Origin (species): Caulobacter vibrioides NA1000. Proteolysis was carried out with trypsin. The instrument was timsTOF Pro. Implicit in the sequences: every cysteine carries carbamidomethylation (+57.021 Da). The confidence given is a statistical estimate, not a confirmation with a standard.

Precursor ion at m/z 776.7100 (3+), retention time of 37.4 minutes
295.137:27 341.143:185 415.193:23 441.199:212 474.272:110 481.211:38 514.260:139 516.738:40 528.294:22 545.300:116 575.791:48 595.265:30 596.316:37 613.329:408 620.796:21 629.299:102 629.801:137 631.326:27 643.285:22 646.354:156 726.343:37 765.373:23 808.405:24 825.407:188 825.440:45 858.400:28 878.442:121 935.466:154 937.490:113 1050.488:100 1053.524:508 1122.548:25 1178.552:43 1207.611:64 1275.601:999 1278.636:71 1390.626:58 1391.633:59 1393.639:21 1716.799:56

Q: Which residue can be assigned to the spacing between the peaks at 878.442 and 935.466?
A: Subtraction gives 57.024, which matches the residue mass of glycine (G) (57.021).

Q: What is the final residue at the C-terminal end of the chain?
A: Arginine [R].

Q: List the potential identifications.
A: ERLDVPDLDPGADGTMTAGEIR, high, 99%

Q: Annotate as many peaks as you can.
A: y13 at 1275.601, b9 at 1053.524, b5 at 613.329, int(PDLD) at 441.199, b7 at 825.407, int(DPGA) at 341.143, y6 at 646.354, y9 at 935.466, b4 at 514.260, y13-NH3²⁺ at 629.801, y8 at 878.442, y5 at 545.300, y4 at 474.272, y13-H2O²⁺ at 629.299, y10 at 1050.488, b12 at 1278.636, b11 at 1207.611, y14+i at 1391.633, y14 at 1390.626, b10²⁺ at 575.791, y12 at 1178.552, y10-H2O²⁺ at 516.738, y17²⁺ at 858.400

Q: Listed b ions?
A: b4, b5, b7, b9, b10, b11 and b12.

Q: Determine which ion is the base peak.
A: The ion y13 accounts for m/z 1275.601: the last 13 residues (PGADGTMTAGEIR), charge 1+.

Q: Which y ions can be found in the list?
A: y4, y5, y6, y8, y9, y10, y12, y13, y14 and y17.

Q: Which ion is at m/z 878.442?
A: m/z 878.442 is labelled y8, which refers to the last 8 residues (TMTAGEIR), charge 1+.